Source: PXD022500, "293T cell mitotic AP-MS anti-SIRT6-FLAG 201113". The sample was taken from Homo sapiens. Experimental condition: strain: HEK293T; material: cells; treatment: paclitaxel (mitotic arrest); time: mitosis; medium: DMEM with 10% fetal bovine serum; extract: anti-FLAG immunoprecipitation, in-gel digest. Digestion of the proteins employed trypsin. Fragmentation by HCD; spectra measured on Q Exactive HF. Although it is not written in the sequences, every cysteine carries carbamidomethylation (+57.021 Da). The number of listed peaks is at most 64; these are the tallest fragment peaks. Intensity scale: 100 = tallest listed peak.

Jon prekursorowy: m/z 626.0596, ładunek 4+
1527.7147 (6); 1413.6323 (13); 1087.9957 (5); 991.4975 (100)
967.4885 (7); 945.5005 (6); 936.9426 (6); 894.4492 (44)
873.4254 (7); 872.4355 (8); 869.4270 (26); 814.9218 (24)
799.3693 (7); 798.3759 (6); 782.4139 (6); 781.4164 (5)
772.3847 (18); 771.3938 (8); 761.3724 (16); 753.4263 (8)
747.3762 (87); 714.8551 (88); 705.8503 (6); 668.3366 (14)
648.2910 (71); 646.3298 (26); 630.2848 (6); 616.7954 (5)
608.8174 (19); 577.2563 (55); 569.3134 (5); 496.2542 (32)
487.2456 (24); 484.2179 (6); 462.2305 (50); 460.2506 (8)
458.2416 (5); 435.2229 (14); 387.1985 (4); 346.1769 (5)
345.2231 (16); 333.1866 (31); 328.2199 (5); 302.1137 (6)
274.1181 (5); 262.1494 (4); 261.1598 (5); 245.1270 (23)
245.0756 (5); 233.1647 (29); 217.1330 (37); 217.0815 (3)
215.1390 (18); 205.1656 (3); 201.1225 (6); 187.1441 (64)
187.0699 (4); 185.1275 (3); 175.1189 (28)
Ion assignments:
175.1189  y1
262.1494  y2
333.1866  y3
462.2305  y4
577.2563  y5
648.2910  y6
761.3724  y7
945.5005  y9
608.8174  y11++
714.8551  y13++
771.3938  y14++
814.9218  y15++
872.4355  y16++
936.9426  y17++
215.1390  b2
328.2199  b3
245.1270  y2-NH3
630.2848  y6-H2O
705.8503  y13-H2O++
187.1441  a2
185.1275  int LA
187.0699  int AD
201.1225  int SL
217.0815  int ED-CO
245.0756  int ED
274.1181  int DW-CO
302.1137  int DW
668.3366  int PDRDLA
Potential peptides:
* TILDWEDSLPDRDLALADEASR 0.99
Formula: C107H169N29O40
Calculated mass: 2500.2082 Da
Mass error: +0.5 ppm
Explained intensity: 51%
Bonds covered: 16 of 21
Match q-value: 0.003
Protein match: NAD-dependent protein deacylase sirtuin-6 (SIRT6, Q8N6T7)
Residues: 184-205
Protein's organism: Homo sapiens
Observed mass: 2500.209 Da
Specificity: one end was not made by the enzyme